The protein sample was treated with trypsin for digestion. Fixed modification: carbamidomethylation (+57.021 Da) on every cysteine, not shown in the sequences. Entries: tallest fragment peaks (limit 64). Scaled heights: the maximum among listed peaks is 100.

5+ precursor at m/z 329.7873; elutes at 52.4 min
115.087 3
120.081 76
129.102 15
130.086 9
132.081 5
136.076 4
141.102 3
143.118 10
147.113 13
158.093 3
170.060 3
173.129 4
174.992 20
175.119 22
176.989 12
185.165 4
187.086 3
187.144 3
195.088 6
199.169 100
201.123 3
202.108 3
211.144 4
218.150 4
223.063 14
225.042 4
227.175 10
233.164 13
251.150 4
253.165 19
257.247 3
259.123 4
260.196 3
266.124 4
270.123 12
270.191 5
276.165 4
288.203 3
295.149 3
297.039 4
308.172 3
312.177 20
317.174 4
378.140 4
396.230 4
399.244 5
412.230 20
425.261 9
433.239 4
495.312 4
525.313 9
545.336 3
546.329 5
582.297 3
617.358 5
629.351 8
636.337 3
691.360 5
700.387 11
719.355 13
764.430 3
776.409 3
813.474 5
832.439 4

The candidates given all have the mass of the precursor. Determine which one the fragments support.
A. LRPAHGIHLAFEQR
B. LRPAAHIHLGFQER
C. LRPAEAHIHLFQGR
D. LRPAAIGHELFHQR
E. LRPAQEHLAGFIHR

Answer E: LRPAQEHLAGFIHR. b and y ions matched: 2 for A, 2 for B, 2 for C, 3 for D and 8 for E.

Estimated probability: 99%
Ion assignments: 120.08 imm(F) | 175.12 y1+ | 312.18 y2+ | 253.17 b2-NH3+ | 700.39 y6+ | 425.26 y3+ | 629.35 y5+ | 270.19 b2+ | 813.47 y7+ | 832.44 b7+ | 295.15 y2-NH3+ | 158.09 y1-NH3+